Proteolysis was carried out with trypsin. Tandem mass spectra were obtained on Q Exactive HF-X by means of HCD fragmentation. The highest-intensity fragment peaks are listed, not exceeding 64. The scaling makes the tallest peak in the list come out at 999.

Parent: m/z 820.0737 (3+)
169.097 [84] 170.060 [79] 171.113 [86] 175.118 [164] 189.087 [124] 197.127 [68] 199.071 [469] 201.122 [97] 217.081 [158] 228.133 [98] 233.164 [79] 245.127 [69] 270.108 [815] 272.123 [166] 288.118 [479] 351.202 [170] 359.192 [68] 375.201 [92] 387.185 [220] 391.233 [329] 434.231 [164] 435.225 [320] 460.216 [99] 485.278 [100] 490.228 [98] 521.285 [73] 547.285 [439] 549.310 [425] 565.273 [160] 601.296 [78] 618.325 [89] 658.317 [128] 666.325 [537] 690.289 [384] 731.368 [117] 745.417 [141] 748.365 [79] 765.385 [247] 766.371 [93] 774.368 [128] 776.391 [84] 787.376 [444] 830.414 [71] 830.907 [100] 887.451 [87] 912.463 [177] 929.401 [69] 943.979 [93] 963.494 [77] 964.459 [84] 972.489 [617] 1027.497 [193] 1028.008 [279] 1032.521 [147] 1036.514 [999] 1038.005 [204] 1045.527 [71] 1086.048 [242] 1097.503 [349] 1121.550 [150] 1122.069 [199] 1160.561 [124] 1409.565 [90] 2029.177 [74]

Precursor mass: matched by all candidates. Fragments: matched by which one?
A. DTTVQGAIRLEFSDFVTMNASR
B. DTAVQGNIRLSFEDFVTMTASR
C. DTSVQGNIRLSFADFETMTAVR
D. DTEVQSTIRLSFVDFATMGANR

DTAVQGNIRLSFEDFVTMTASR, candidate B. Count of matched b and y ions: 3 for A, 16 for B, 3 for C and 4 for D.

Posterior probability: 99%
Interpreted peaks:
175.118 y1
434.231 y4
565.273 y5
666.325 y6
765.385 y7
912.463 y8
1027.497 y9
830.414 y14++
943.979 y16++
972.489 y17++
1036.514 y18++
1086.048 y19++
1121.550 y20++
217.081 b2
288.118 b3
387.185 b4
245.127 y2-NH3
748.365 y7-NH3
963.494 y17-H2O++
1028.008 y18-NH3++
199.071 b2-H2O
270.108 b3-H2O
189.087 a2
359.192 a4
171.113 internal AV
201.122 internal LS
228.133 internal VQ